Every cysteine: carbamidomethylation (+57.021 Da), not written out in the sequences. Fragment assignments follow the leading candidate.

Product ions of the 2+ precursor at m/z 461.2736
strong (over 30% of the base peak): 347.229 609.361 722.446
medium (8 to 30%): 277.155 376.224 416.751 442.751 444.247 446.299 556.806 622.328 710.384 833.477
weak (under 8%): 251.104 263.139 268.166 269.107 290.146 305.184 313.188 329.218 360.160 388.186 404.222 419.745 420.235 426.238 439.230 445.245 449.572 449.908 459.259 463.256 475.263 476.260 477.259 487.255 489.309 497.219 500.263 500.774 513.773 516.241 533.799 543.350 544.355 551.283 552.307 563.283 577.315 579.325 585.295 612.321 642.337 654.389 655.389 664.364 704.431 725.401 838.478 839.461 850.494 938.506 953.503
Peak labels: 347.229 y(3), 446.299 y(4), 609.361 y(5), 305.184 y(5)²⁺, 722.446 y(6), 313.188 b(3), 329.218 y(3)-H2O, 704.431 y(6)-H2O, 833.477 y(7)-NH3, 416.751 y(7)-H2O²⁺, 263.139 internal YV, 277.155 internal IY, 376.224 internal IYV, 463.256 internal YVLS, 489.309 internal IYVL
Best match: AQIYVLSK
Conf.: 99%
Molecular formula: C43H72N10O12
Monoisotopic mass: 920.5331 Da
Precursor mass error: -0.5 ppm

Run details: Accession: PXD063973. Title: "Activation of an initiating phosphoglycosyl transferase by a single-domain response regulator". The material is from Myxococcus xanthus DK 1622. Experimental condition: strain: DK1622 background; material: cells. Proteins were proteolysed with trypsin. Instrument used: Orbitrap Exploris 480. Fragmentation used: HCD.